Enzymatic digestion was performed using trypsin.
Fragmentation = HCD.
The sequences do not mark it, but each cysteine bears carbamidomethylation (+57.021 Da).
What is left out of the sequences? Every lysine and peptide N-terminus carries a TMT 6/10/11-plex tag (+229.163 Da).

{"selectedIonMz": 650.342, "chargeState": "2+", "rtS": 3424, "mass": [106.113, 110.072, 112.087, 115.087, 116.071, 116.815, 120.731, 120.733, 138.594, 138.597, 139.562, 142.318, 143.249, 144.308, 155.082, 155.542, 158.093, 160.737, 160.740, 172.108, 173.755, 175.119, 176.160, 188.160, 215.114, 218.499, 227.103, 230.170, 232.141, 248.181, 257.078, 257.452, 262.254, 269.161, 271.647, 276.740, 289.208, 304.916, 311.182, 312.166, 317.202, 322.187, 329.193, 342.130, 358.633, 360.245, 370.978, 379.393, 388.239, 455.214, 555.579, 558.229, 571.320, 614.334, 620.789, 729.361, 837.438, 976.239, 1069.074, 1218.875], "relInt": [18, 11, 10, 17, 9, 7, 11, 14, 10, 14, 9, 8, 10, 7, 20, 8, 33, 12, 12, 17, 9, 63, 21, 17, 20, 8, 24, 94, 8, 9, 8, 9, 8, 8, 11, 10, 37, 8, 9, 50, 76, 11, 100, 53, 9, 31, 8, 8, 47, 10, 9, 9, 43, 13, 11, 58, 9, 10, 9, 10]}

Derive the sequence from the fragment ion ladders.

Precursor m/z 650.342 at 2+ works out to 1298.669 Da neutral mass.

Starting from water plus a proton (19.018), the y series reads from the C-terminus:
y1 175.119: +156.101 = R
y2 232.141: +57.022 = G
y3 329.193: +97.052 = P
y5 571.320: +242.127 = a gap consistent with E + L/I
Beyond the last y ion, up to the whole peptide (MH+): 728.36 = a stretch that the mass alone does not identify

Take a proton (1.007) as the start and read the b series from the N-terminus:
b1 317.202: +316.195 = S with the terminal +229.16
b2 388.239: +71.037 = A
b4 614.334: +226.095 = a gap consistent with E + P
b5 729.361: +115.027 = D

Result: SA{226.095}D{242.127}PGR, incomplete where a mass is shown.

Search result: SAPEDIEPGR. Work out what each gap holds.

Gap 226.095 -> PE (226.095)
Gap 242.127 -> IE (242.127)
The peptide's calculated mass is 1298.667 Da.

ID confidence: 99%
What each peak is: 175.119 = y1, 232.141 = y2, 329.193 = y3, 571.320 = y5, 317.202 = b1, 388.239 = b2, 614.334 = b4, 729.361 = b5, 158.093 = y1-NH3, 215.114 = y2-NH3, 311.182 = y3-H2O, 312.166 = y3-NH3, 289.208 = a1, 360.245 = a2, 155.082 = internal-PG, 227.103 = internal-PE, 342.130 = internal-PED, 455.214 = internal-PEDI, 112.087 = R-NH3 immonium, 230.170 = intact tag